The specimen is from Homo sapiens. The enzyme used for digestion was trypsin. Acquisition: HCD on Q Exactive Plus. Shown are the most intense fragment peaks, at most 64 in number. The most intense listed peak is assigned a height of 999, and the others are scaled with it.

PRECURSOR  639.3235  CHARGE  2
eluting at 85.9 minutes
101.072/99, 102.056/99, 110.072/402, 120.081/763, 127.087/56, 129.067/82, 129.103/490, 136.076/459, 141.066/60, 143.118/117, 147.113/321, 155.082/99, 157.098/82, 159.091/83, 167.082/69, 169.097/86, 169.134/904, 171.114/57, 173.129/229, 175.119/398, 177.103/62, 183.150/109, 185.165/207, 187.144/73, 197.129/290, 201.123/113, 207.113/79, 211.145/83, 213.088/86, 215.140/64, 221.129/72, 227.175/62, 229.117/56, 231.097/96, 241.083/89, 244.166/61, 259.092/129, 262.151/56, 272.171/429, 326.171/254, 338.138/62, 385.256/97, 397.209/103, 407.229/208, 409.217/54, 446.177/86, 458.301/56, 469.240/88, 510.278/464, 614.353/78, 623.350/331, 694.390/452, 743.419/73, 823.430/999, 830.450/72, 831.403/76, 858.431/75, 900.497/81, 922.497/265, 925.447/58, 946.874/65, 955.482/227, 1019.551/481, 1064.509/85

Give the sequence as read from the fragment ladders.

Precursor m/z = 639.3235, charge = 2+, neutral mass = 1276.632 Da.

y series, C-terminal end first, starting from the mass of water plus a proton (19.018):
y1 175.119: +156.101 = R
y2 262.151: +87.032 = S
y3 409.217: +147.066 = F
y5 623.350: +214.133 = a gap that may be L/I + T (this step gives no order)
y6 694.390: +71.040 = A
y7 823.430: +129.040 = E
y8 922.497: +99.067 = V
y9 1019.551: +97.054 = P
Going from the last y ion to the whole peptide (MH+): 258.09 = possibly E + E

The steps fix <gap 258.09>PVEA<gap 214.133>FSR, where a mass stands for residues that they leave open.

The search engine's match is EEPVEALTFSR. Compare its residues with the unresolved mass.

The gap of 258.09 is EE, calculated 258.085.
The gap of 214.133 is LT, calculated 214.132.
Whole peptide: calculated 1276.630 Da, measured 1276.632.

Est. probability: 0.99
Matched peaks:
m/z 102.056: a1+
m/z 120.081: immonium F
m/z 175.119: y1+
m/z 231.097: a2+
m/z 241.083: b2-H2O+
m/z 259.092: b2+
m/z 262.151: y2+
m/z 326.171: int EPV
m/z 338.138: b3-H2O+
m/z 397.209: int PVEA
m/z 409.217: y3+
m/z 510.278: y9++
m/z 623.350: y5+
m/z 694.390: y6+
m/z 823.430: y7+
m/z 922.497: y8+
m/z 1019.551: y9+